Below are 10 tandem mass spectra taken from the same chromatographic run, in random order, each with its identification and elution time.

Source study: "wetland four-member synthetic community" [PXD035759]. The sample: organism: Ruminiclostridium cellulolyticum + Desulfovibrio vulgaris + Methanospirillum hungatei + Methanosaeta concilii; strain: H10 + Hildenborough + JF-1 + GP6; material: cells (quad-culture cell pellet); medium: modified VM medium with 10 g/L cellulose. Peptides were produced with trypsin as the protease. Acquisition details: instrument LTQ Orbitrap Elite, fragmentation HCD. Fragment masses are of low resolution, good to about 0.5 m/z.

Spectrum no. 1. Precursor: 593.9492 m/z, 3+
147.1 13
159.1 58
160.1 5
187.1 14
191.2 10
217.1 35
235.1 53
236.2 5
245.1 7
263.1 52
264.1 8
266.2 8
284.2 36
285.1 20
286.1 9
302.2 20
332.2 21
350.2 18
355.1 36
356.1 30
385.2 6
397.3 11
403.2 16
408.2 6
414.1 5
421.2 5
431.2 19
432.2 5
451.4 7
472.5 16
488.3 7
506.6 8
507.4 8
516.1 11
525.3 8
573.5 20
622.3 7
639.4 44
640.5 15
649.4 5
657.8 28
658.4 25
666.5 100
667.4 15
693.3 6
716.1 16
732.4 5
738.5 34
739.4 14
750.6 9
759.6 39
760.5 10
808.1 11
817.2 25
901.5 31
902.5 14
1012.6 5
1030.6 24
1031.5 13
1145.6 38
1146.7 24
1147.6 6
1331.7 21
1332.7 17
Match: FDSVWDEYVNQLHK
Estimated confidence: confident, 99%
Peak labels:
147.1: y1
159.1: immonium W
235.1: a2
245.1: b2-H2O
263.1: b2
266.2: y2-H2O
284.2: y2
332.2: b3-H2O
350.2: b3
397.3: y3
421.2: a4
431.2: b4-H2O or b7-H2O²⁺
451.4: y7²⁺
516.1: y8²⁺
525.3: y4
573.5: y9²⁺
622.3: y5-NH3
639.4: y5
640.5: y5 iso1
666.5: y10²⁺
716.1: y11²⁺
732.4: b6-H2O
738.5: y6
739.4: y6 iso1
750.6: y12-H2O²⁺
759.6: y12²⁺
817.2: y13²⁺
901.5: y7
902.5: y7 iso1
1012.6: y8-H2O
1030.6: y8
1031.5: y8 iso1
1145.6: y9
1146.7: y9 iso1
1331.7: y10
1332.7: y10 iso1
Retention time: 48.3 min

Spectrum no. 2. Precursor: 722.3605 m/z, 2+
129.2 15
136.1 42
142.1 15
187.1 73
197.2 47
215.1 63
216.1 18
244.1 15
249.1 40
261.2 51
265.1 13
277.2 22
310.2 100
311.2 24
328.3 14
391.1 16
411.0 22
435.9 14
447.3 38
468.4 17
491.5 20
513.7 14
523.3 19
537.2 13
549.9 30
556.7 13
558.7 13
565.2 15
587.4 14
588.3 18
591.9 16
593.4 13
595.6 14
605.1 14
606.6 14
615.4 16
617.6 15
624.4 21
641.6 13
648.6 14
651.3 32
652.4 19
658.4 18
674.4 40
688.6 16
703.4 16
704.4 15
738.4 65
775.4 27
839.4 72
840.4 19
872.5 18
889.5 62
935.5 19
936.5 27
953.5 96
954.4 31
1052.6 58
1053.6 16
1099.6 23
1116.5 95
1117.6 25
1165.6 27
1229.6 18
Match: LTLYNTSGM[+15.9949]SVNK
Estimated confidence: confident, 99%
Peak labels:
129.2: y1-H2O
136.1: immonium Y
187.1: a2
197.2: b2-H2O
215.1: b2
261.2: y2
310.2: b3-H2O
328.3: b3
447.3: y4
587.4: b5-H2O
588.3: b5-NH3
615.4: y11²⁺
651.3: y6
738.4: y7
775.4: b7-H2O
839.4: y8
840.4: y8 iso1
935.5: y9-H2O
936.5: y9-NH3
953.5: y9
954.4: y9 iso1
1116.5: y10
1117.6: y10 iso1
1165.6: b11-H2O
1229.6: y11
Retention time: 21.9 min

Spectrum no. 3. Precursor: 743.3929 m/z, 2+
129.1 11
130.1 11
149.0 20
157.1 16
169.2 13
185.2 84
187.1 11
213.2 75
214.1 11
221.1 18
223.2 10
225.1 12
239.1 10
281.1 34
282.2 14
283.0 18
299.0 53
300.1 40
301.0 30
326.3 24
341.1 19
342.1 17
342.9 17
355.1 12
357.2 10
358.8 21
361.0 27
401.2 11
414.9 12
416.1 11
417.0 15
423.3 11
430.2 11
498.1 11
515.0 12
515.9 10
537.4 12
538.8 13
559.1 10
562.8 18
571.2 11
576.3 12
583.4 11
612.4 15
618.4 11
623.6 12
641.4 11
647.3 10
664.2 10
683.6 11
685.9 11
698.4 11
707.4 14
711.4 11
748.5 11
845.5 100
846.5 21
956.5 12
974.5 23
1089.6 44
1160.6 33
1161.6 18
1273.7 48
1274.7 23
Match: IVLADEPTANLDSK
Estimated confidence: confident, 99%
Peak labels:
129.1: y1-H2O
185.2: a2
213.2: b2
326.3: b3
423.3: y8²⁺
576.3: y5
641.4: b6
647.3: y6
748.5: y7
845.5: y8
846.5: y8 iso1
956.5: y9-H2O
974.5: y9
1089.6: y10
1160.6: y11
1161.6: y11 iso1
1273.7: y12
1274.7: y12 iso1
Retention time: 29.8 min

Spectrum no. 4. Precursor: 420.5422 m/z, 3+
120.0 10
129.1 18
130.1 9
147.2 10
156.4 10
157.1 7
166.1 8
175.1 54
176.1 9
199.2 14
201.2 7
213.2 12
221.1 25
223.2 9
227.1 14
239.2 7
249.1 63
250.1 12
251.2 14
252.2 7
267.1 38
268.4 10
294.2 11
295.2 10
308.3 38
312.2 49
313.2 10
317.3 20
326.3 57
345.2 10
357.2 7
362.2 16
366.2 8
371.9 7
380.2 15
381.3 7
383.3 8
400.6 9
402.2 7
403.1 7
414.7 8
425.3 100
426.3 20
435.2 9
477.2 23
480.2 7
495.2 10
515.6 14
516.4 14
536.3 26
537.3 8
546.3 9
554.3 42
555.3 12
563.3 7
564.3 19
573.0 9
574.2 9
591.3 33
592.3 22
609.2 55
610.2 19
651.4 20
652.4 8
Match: EHIDNPEIHR
Estimated confidence: confident, 99%
Peak labels:
175.1: y1
213.2: y3²⁺
239.2: a2
249.1: b2-H2O
267.1: b2
294.2: y2-H2O or y7³⁺
312.2: y2
326.3: y5²⁺
362.2: b3-H2O
380.2: b3
383.3: y6²⁺
425.3: y3
426.3: y3 iso1
477.2: b4-H2O
495.2: b4
536.3: y4-H2O
554.3: y4
555.3: y4 iso1
591.3: b5-H2O
609.2: b5
610.2: b5 iso1
651.4: y5
652.4: y5 iso1
Retention time: 14.6 min

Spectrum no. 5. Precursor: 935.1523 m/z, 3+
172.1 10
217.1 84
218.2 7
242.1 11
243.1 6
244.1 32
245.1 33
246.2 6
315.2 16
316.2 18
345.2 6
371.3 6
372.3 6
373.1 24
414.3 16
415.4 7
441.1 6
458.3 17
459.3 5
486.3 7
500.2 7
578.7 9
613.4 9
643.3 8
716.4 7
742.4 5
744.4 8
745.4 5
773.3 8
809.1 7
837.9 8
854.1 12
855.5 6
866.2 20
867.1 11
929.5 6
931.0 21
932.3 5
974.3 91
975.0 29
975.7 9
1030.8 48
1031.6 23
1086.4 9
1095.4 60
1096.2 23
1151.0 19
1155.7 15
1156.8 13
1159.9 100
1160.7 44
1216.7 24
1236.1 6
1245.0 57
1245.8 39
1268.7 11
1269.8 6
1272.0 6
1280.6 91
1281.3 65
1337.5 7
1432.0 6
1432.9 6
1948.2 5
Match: MIAGLEEISEGELYIGDKLVNDVAPK
Estimated confidence: confident, 99%
Peak labels:
217.1: a2
244.1: y2
245.1: b2
315.2: y3
316.2: b3
345.2: a4
373.1: b4
414.3: y4
458.3: a5
486.3: b5
578.7: y11²⁺
643.3: y6
742.4: y7
744.4: b7
837.9: y15²⁺
855.5: y8
866.2: y16²⁺
929.5: precursor-H2O³⁺
974.3: y18²⁺
975.0: b18²⁺
1030.8: y19²⁺
1086.4: y20-H2O²⁺
1095.4: y20²⁺
1151.0: y21-NH3²⁺ or y21-H2O²⁺
1155.7: y11
1156.8: y11 iso1
1159.9: y21²⁺
1245.0: b23²⁺ or y23²⁺
1268.7: y12
1269.8: y12 iso1
1280.6: b24²⁺ or y24²⁺
1432.0: y13
1432.9: y13 iso1
Retention time: 52.6 min

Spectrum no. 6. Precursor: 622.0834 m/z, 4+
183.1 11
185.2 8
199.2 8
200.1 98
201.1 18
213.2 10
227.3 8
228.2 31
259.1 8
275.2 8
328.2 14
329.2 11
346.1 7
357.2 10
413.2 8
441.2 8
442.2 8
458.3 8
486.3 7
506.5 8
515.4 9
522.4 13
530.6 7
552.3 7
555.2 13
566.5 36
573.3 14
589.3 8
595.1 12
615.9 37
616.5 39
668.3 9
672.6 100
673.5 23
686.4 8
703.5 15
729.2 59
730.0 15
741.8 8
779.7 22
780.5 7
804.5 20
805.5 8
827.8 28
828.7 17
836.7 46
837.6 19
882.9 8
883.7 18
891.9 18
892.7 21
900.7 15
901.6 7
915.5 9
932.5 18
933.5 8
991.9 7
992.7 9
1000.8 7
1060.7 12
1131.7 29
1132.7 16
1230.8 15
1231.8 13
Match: NIEESLQNTLIVAQQTGEEIKK
Estimated confidence: confident, 99%
Peak labels:
200.1: a2
228.2: b2
259.1: y4²⁺
275.2: y2
357.2: b3
458.3: a4
486.3: b4
515.4: b9²⁺
555.2: b5-H2O
566.5: y10²⁺
573.3: b5
615.9: y11²⁺
668.3: b6-H2O
672.6: y12²⁺
703.5: y6
729.2: y13²⁺
779.7: y14²⁺
804.5: y7
805.5: y7 iso1
836.7: y15²⁺
900.7: y16²⁺
915.5: y8-NH3
932.5: y8
933.5: y8 iso1
1000.8: y18²⁺
1060.7: y9
1131.7: y10
1132.7: y10 iso1
1230.8: y11
1231.8: y11 iso1
Retention time: 50.3 min

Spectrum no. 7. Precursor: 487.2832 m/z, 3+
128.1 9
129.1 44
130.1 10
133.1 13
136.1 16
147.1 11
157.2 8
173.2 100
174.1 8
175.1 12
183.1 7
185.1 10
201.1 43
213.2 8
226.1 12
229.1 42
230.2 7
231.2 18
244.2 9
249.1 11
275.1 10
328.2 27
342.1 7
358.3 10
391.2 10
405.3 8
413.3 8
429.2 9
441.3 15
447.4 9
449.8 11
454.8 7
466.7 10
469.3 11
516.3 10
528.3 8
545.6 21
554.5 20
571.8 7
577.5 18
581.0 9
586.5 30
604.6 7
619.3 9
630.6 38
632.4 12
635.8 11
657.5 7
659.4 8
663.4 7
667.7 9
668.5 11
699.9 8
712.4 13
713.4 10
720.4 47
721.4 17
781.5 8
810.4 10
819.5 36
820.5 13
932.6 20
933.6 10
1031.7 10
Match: TVVEVLVGTDATKK
Estimated confidence: confident, 99%
Peak labels:
129.1: y1-H2O
147.1: y1
173.2: a2
183.1: b2-H2O
201.1: b2
275.1: y2
358.3: y3-H2O
429.2: b4
447.4: y4
449.8: b9²⁺
466.7: y9²⁺
516.3: y10²⁺
528.3: b5
571.8: y11-H2O²⁺
581.0: y11²⁺
630.6: y12²⁺
657.5: b13²⁺
663.4: y6
720.4: y7
721.4: y7 iso1
819.5: y8
820.5: y8 iso1
932.6: y9
933.6: y9 iso1
1031.7: y10
Retention time: 37.1 min

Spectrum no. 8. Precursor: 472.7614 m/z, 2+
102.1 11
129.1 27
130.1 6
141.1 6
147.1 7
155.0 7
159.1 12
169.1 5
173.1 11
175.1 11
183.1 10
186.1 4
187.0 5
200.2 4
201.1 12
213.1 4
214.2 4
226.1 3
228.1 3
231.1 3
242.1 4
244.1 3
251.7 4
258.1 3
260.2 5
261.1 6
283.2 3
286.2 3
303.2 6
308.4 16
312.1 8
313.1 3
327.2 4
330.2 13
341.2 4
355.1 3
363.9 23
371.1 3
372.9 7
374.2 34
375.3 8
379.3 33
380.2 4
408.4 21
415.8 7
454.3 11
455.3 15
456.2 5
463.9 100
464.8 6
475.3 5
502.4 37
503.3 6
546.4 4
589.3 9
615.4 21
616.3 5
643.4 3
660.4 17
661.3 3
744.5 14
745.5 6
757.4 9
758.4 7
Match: EAELKAQR
Estimated confidence: confident, 99%
Peak labels:
102.1: a1
173.1: a2
175.1: y1
183.1: b2-H2O
201.1: b2
303.2: y2
308.4: y5²⁺
312.1: b3-H2O
330.2: b3
363.9: y6-H2O²⁺
374.2: y3
375.3: y3 iso1
408.4: y7²⁺
463.9: precursor-H2O²⁺
502.4: y4
503.3: y4 iso1
615.4: y5
616.3: y5 iso1
744.5: y6
745.5: y6 iso1
Retention time: 8.9 min

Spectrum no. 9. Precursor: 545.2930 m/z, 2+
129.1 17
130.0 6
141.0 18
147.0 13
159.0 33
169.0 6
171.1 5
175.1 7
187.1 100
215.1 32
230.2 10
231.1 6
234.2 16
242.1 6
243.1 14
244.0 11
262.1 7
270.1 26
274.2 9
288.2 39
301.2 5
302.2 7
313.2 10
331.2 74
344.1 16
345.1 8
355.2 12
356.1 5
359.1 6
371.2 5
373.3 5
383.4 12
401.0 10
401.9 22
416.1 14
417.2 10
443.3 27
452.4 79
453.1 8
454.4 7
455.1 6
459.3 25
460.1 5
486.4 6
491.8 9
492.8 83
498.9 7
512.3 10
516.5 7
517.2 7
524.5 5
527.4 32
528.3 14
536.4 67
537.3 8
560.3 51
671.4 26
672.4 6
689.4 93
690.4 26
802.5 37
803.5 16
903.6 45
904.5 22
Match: GETLETKPSK
Estimated confidence: confident, 99%
Peak labels:
129.1: y1-H2O
147.0: y1
159.0: a2
169.0: b2-H2O
187.1: b2
234.2: y2
270.1: b3-H2O
288.2: b3
313.2: y3-H2O
331.2: y3
373.3: a4
401.9: y7²⁺
452.4: y8²⁺
459.3: y4
512.3: b5-H2O
536.4: precursor-H2O²⁺
560.3: y5
689.4: y6
690.4: y6 iso1
802.5: y7
803.5: y7 iso1
903.6: y8
904.5: y8 iso1
Retention time: 9.0 min

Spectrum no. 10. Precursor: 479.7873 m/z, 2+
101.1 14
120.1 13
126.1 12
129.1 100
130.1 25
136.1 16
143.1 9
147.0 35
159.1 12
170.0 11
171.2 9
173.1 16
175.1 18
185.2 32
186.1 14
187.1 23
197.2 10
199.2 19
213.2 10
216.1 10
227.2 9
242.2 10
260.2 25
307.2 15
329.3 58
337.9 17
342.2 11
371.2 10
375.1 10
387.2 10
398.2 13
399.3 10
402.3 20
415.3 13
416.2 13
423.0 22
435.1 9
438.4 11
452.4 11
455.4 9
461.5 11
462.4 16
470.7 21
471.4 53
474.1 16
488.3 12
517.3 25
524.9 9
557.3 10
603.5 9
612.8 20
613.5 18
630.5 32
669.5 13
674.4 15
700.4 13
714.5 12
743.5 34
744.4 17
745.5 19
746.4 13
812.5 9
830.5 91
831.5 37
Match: KSLLDNIR
Estimated confidence: confident, 99%
Peak labels:
101.1: a1
175.1: y1
199.2: b2-NH3
216.1: b2
329.3: b3
402.3: y3
517.3: y4
557.3: b5
630.5: y5
743.5: y6
744.4: y6 iso1
812.5: y7-H2O
830.5: y7
831.5: y7 iso1
Retention time: 25.6 min